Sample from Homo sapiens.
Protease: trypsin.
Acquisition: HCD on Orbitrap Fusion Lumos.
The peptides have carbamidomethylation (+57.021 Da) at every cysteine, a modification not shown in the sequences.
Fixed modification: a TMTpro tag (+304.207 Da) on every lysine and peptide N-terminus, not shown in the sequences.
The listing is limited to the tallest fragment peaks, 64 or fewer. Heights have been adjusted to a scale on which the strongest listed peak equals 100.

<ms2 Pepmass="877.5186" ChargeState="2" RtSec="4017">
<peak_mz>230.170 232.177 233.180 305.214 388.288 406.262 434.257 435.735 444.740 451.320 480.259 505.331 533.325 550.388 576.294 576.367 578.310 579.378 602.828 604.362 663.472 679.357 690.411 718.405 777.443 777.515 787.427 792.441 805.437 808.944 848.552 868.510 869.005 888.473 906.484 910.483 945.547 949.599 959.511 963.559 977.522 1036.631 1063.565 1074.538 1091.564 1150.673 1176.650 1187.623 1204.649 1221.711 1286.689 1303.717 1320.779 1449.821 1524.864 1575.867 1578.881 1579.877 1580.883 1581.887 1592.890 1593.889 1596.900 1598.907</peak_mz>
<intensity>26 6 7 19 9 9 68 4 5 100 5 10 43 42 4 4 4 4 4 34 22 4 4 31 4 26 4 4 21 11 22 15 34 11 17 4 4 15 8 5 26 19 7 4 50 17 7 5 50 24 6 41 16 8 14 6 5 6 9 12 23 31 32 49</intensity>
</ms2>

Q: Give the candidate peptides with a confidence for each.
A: EVANSTANLVK (confident)

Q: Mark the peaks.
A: 451.320 [y1]; 434.257 [b1]; 1091.564 [b8]; 1204.649 [b9]; 533.325 [b2]; 550.388 [y2]; 1303.717 [b10]; 869.005 [parent-NH3 2+]; 604.362 [b3]; 718.405 [b4]; 777.515 [y4]; 977.522 [b7]; 1221.711 [y9]; 848.552 [y5]; 663.472 [y3]; 805.437 [b5]; 305.214 [cleaved tag]; 1036.631 [y7]; 906.484 [b6]; 1150.673 [y8]; 1320.779 [y10]; 868.510 [parent-H2O 2+]; 949.599 [y6]; 888.473 [b6-H2O]; 505.331 [a2]; 406.262 [a1]; 959.511 [b7-H2O]; 1063.565 [a8]; 1176.650 [a9]; 1286.689 [b10-NH3]; 1187.623 [b9-NH3]; 1074.538 [b8-NH3]; 576.367 [a3]; 777.443 [a5]; 787.427 [b5-H2O]; 690.411 [a4]